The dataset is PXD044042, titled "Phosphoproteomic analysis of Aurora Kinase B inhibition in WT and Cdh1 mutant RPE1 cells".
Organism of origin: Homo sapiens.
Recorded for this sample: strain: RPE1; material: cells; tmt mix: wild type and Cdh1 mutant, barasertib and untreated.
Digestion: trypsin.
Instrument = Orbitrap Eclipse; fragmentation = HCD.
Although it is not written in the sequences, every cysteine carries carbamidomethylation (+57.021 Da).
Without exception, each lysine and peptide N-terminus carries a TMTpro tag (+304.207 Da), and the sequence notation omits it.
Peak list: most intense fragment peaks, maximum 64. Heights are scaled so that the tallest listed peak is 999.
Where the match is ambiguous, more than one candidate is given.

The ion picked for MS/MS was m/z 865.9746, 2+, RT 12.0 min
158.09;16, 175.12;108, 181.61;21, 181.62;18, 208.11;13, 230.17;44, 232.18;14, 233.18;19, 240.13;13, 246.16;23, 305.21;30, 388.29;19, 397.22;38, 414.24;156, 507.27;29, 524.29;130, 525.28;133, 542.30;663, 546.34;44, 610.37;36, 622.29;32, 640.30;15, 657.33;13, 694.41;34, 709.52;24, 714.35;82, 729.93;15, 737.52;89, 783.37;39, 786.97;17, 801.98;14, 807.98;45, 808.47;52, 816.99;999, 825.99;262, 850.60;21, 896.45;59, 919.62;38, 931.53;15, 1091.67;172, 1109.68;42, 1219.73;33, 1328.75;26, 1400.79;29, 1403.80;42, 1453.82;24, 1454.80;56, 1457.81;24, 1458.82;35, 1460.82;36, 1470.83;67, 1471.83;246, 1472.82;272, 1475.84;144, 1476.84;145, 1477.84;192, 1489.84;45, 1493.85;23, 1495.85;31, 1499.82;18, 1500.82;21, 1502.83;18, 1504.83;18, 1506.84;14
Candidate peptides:
1) KLS[+79.9663]GDQPAAR - almost certain
Precursor error: -1.5 ppm
Matched intensity: 56%
Backbone bonds with an ion: 8 of 9
Organism: Homo sapiens
Peaks accounted for:
158.09 y1-NH3
175.12 y1
240.13 int. PAA
246.16 y2
305.21 whole tag
397.22 y4-NH3
414.24 y4
525.28 y5-NH3
542.30 y5
546.34 b5-H3PO4^2
610.37 b6-H3PO4^2
640.30 y6-NH3
657.33 y6
694.41 b8-H3PO4^2
709.52 a1
714.35 y7
729.93 b9-H3PO4^2
737.52 b1
783.37 y8-H3PO4
816.99 p-H3PO4^2
850.60 b2
896.45 y9-H3PO4
919.62 b3-H3PO4
1091.67 b5-H3PO4
1219.73 b6-H3PO4